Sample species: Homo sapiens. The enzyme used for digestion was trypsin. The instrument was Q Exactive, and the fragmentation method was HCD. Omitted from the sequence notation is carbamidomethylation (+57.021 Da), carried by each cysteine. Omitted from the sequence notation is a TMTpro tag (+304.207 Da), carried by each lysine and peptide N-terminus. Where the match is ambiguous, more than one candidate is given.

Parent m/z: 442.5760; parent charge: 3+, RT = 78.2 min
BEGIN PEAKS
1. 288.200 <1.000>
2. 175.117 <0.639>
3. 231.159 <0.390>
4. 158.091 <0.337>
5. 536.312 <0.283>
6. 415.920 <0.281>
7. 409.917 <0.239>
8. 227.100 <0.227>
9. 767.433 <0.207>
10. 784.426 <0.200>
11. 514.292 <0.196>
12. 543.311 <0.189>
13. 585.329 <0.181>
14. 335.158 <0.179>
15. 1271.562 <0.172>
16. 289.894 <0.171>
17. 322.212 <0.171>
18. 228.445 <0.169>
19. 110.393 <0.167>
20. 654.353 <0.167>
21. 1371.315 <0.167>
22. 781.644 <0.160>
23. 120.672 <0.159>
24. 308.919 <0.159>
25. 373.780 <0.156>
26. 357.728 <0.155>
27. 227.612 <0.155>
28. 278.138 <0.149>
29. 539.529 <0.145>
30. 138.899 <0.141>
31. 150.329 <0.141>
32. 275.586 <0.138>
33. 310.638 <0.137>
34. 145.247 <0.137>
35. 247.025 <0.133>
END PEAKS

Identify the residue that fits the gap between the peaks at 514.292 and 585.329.
gap=71.037; residue=alanine (A); residue mass=71.037

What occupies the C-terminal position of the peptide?
Arginine, written R.

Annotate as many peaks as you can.
mz,ion
288.200,y2
175.117,y1
231.159,b1(2+)
158.091,y1-NH3
409.917,precursor-H3PO4(3+)
227.100,internal PE
767.433,y7-H3PO4
514.292,y4
585.329,y5
322.212,b3-H3PO4(2+)
654.353,y6-H3PO4
357.728,b4-H3PO4(2+)

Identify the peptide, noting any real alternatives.
RLS[Phospho]APELR - 99%

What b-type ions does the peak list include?
b1.

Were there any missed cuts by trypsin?
1 in total, after R1.

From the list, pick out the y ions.
y1, y2, y4 and y5.